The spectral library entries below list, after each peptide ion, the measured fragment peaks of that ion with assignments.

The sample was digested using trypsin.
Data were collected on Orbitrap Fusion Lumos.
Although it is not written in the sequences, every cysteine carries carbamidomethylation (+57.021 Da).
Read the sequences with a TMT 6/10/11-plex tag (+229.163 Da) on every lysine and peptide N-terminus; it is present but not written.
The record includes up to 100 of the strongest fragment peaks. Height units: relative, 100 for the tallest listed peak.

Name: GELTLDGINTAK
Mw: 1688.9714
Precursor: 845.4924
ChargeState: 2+
mz: [100.897,103.232,104.848,109.508,111.932,114.732,121.509,122.459,136.353,148.005,148.023,148.033,149.948,175.156,188.159,205.198,230.169,236.076,245.280,245.883,248.291,273.765,287.191,289.186,328.149,331.020,352.789,356.145,376.275,388.238,416.233,427.181,447.312,501.322,529.317,529.350,548.359,586.340,591.365,598.208,602.370,612.354,629.424,630.365,651.552,662.403,715.454,725.440,743.449,751.395,761.461,823.478,832.507,836.488,858.475,915.496,930.506,947.536,1028.579,1049.552,1060.618,1142.624,1161.668,1243.672,1313.945,1314.708,1514.818,1531.854,1534.861,1676.156]
y: [4,3,3,3,3,3,3,3,4,5,10,4,4,9,6,4,87,4,4,4,5,5,12,6,12,4,5,17,55,21,51,9,18,15,31,5,22,15,9,7,13,17,10,52,6,30,18,6,34,8,16,7,100,13,81,22,9,52,10,10,16,9,10,6,5,6,6,14,13,6]
ann: [null,null,null,null,null,null,null,null,null,null,null,null,null,null,null,null,"cleaved tag",null,null,null,null,null,"b1",null,null,null,null,null,"y1","a2","b2",null,"y2","a3","b3",null,"y3",null,null,null,"a4","b4-H2O",null,"b4",null,"y4","a5","b5-H2O","b5",null,null,null,"y6","precursor-H2O++","b6","b7","y7-NH3","y7","b8",null,"y8","b9","y9","b10",null,"b11",null,null,null,null]
How sure: firm

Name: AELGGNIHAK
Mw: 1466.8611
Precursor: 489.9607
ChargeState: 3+
mz: [102.091,110.071,123.117,166.061,172.071,175.156,181.108,188.159,209.103,223.155,229.093,230.170,234.123,246.165,248.180,251.150,272.171,273.212,283.684,297.155,297.681,300.681,301.207,303.145,313.243,331.712,342.177,359.250,365.238,376.275,393.233,402.255,426.245,429.302,430.250,446.309,447.313,457.297,463.275,511.284,515.339,519.816,525.324,543.334,548.350,566.360,575.331,582.344,583.367,584.371,594.356,600.355,629.381,657.377,674.403,697.455,700.418,726.398,743.424,753.407,755.424,770.417,771.419,856.508,884.503,925.542,1310.744,1450.839]
y: [6,39,2,2,3,1,4,2,6,1,3,30,2,2,3,2,1,3,1,1,1,2,7,1,1,1,1,1,1,39,1,5,1,2,32,3,100,4,1,2,5,1,2,17,1,2,1,1,1,64,4,19,4,39,3,2,2,7,30,1,1,2,97,11,15,2,2,1]
ann: [null,"imm(H)",null,null,"internal GN",null,"internal HA-CO",null,"internal HA","internal IH-CO","internal GGN","cleaved tag",null,null,null,"internal IH",null,"a1",null,null,null,null,"b1",null,null,null,"internal LGGN","y1-NH3",null,"y1",null,"a2","y6-NH3++","y2-H2O","b2",null,"y2",null,"y7++","b8++","a3","y8++","b3-H2O","b3",null,"y3-H2O","y9-H2O++","b4-H2O",null,"y3",null,"b4","a5","b5",null,"y4",null,null,"a6","b6-H2O",null,null,"b6","a7","b7","y7",null,null]
How sure: firm

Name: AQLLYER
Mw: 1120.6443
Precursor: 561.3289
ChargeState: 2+
mz: [101.926,102.055,102.817,110.071,110.304,112.087,115.086,116.070,116.681,120.080,122.109,136.075,151.074,158.092,171.112,172.071,175.118,186.153,188.159,199.860,200.102,215.137,226.118,229.910,230.169,242.150,248.180,249.159,265.118,269.124,271.140,273.212,274.150,277.154,287.135,293.112,301.170,301.207,304.161,315.259,318.234,330.138,343.253,355.233,376.275,401.270,429.265,432.188,450.197,467.224,490.882,514.354,540.317,542.349,580.309,612.366,627.439,655.433,674.443,693.391,745.477,790.501,804.427,818.496,821.449,835.210,892.487,919.547,946.500,947.540,963.525,964.523,967.532,1079.578]
y: [2,3,2,3,2,9,2,6,2,2,2,37,3,12,3,4,100,5,6,3,5,3,6,3,73,8,6,13,13,15,4,14,4,13,11,12,3,32,7,4,5,4,6,4,14,12,73,5,13,11,4,23,5,98,12,3,6,99,6,15,5,6,5,33,16,4,24,8,7,9,37,75,80,4]
ann: [null,"imm(E)",null,null,null,"imm(R-NH3)",null,null,null,null,null,"imm(Y)",null,"y1-NH3",null,null,"y1",null,null,null,null,null,null,null,"cleaved tag","internal QL",null,"internal LY-CO","internal YE-CO",null,null,"a1",null,"internal LY","y2-NH3","internal YE",null,"b1","y2",null,null,null,null,"internal QLL",null,"a2","b2",null,"y3-NH3","y3",null,"a3",null,"b3","y4",null,"a4","b4",null,"y5",null,"a5","y6-NH3","b5","y6",null,null,"a6",null,"b6",null,null,null,null]
How sure: firm

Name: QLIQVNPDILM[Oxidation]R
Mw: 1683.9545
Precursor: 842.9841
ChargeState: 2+
mz: [112.087,120.080,136.140,137.681,138.664,140.440,144.983,146.541,148.010,148.033,151.030,156.373,158.092,171.933,173.151,175.118,175.156,186.153,188.159,196.034,209.499,213.086,213.191,230.170,241.129,247.196,287.757,299.191,301.500,305.128,311.184,322.155,326.171,330.233,343.254,355.233,358.228,375.465,376.274,385.186,402.242,408.053,412.275,426.777,427.030,440.214,443.317,471.312,484.323,519.264,547.255,548.323,556.401,584.396,600.356,614.486,646.065,660.423,684.672,696.404,707.364,712.455,746.358,772.363,775.945,793.419,802.469,810.446,810.985,811.523,828.910,830.374,833.900,897.571,909.516,911.459,925.565,949.440,1037.575,1065.475,1085.579,1137.557,1137.646,1150.568,1150.657,1196.564,1222.734,1250.732,1257.820,1263.743,1273.533,1391.803,1455.641,1462.837,1465.845,1488.025,1511.676,1527.676,1528.685,1577.213]
y: [3,5,2,2,2,2,2,2,14,6,2,2,5,3,6,23,3,3,7,3,3,7,3,64,5,6,3,17,3,3,3,3,5,15,5,6,33,3,6,4,3,3,6,3,3,4,9,31,29,5,6,4,5,21,4,3,4,4,4,10,5,39,5,6,9,4,5,8,100,21,9,7,10,4,7,5,21,4,11,6,4,6,21,4,14,5,5,4,3,14,10,4,5,17,12,3,4,6,19,4]
ann: ["imm(R-NH3)",null,null,null,null,null,null,null,null,null,null,null,"y1-NH3",null,null,"y1",null,null,null,null,null,null,null,"cleaved tag",null,null,null,null,null,"y2-NH3",null,"y2","internal PDI","a1",null,"internal LIQ","b1",null,null,null,null,null,null,null,null,"internal NPDI","a2","b2","y4-CH4SO",null,null,"y4","a3","b3",null,null,null,null,null,"y6-CH4SO",null,"b4",null,null,null,null,null,"y7-CH4SO","precursor-CH4SO++","b5",null,null,null,"a6","y8-CH4SO",null,"b6",null,"y9-CH4SO",null,null,null,"b8",null,"y10-CH4SO",null,"a9","b9",null,"y11-CH4SO",null,null,null,null,null,null,null,null,null,null]
How sure: firm

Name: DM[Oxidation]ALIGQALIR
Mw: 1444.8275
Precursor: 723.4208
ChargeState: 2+
mz: [105.822,109.381,122.159,134.808,144.946,146.856,148.005,148.028,153.527,156.113,158.092,175.118,175.156,186.087,188.139,188.159,199.180,200.102,202.175,204.310,205.168,227.123,230.170,248.180,257.124,271.176,273.212,288.203,289.449,299.170,299.191,313.188,315.258,315.802,317.201,345.196,348.175,363.223,370.208,372.242,376.275,382.426,386.258,391.735,400.238,423.732,428.233,438.272,449.544,471.277,483.291,491.282,494.624,499.271,542.275,557.296,563.268,584.359,602.313,612.355,636.736,656.382,676.353,686.128,697.441,705.351,714.440,715.910,725.438,770.489,782.460,824.497,846.459,883.573,909.822,910.519,952.590,954.609,967.580,980.592,981.556,1037.646,1080.652,1090.874,1094.639,1152.672,1223.710,1253.887,1381.835]
y: [1,1,1,1,1,1,6,4,2,2,4,17,2,4,2,3,4,2,1,1,1,2,26,3,2,5,8,2,2,2,4,2,2,2,19,16,2,2,3,3,4,2,2,2,3,2,4,2,2,2,2,3,2,5,2,9,4,3,2,19,2,12,5,2,2,2,3,7,11,5,5,2,2,6,2,8,5,13,2,3,10,22,3,2,6,5,18,2,100]
ann: [null,null,null,null,null,null,null,null,null,null,"y1-NH3","y1",null,null,null,null,null,null,null,null,null,null,"cleaved tag",null,null,"y2-NH3",null,"y2",null,null,null,null,null,null,"a1","b1",null,null,null,null,null,null,null,null,null,null,"b2-CH4SO",null,null,null,null,null,null,"b3-CH4SO",null,null,"b3",null,null,"b4-CH4SO",null,null,"b4",null,null,null,null,null,"b5-CH4SO","y7","b6-CH4SO",null,"b6","y8",null,"b7-CH4SO",null,"y9",null,null,"b8-CH4SO","y10-CH4SO",null,null,"b9-CH4SO",null,null,null,null]
How sure: firm